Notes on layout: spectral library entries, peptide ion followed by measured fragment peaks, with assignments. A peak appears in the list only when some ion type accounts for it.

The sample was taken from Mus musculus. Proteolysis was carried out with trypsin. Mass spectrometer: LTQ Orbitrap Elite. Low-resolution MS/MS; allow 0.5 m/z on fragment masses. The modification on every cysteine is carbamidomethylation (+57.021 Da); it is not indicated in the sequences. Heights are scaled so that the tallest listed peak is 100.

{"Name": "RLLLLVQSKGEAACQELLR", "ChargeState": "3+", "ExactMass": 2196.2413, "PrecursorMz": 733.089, "mz": [401.26,526.25,530.45,555.30,609.46,610.45,619.34,658.48,681.37,708.51,709.70,818.40,836.62,837.72,923.62,960.45,961.55,1146.60,1147.68], "relInt": [24,18,17,18,68,19,22,22,47,85,22,44,100,33,34,40,17,84,44], "ion": ["y3+","b9++","y4+ or y14+++","b10++","b5+","b5+ isotope","b11++","y5+","y12++ or y18+++","b6+","b6+ isotope","y6+","b7+","b7+ isotope","b8+","y8+","y8+ isotope","y10+","y10+ isotope"]}
Estimated confidence: 99%

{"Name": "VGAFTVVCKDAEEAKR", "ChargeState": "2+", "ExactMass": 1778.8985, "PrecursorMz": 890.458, "mz": [374.23,458.23,503.19,557.23,703.33,704.44,818.38,946.45,1077.50,1106.52,1107.53,1205.57,1206.54,1304.59], "relInt": [25,20,31,32,72,22,50,31,22,91,40,100,50,33], "ion": ["y3+","b5-H2O+","y4+","b6-H2O+","y6+","y6+ isotope","y7+","y8+","b10+","y9+","y9+ isotope","y10+","y10+ isotope","y11+"]}
Estimated confidence: 99%

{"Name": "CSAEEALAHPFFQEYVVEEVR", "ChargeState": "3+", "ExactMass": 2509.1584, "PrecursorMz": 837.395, "mz": [274.29,301.21,319.24,403.41,448.32,532.51,559.37,631.40,632.49,648.51,730.51,731.54,761.62,771.58,809.52,875.57,893.70,967.93,969.68,970.55,1004.71,1022.67,1023.49,1032.06,1045.70,1132.50,1150.77,1297.97,1542.09,1543.01], "relInt": [10,13,19,8,8,22,9,58,15,13,33,9,13,25,20,15,26,49,19,9,15,30,9,39,8,100,11,10,12,8], "ion": ["y2+","b3-H2O+","b3+","y3+","b4+","y4+","b5-H2O+","y5+","y5+ isotope","b6+","y6+","y6+ isotope","b7+","y12++","b14++","y14++ or y7-H2O+","y7+","y16++","b9+","b9+ isotope","y8-H2O+","y8+","y8+ isotope","y17++","b18-H2O++","y19++","y9+","y10+","y12+","y12+ isotope"]}
Estimated confidence: 99%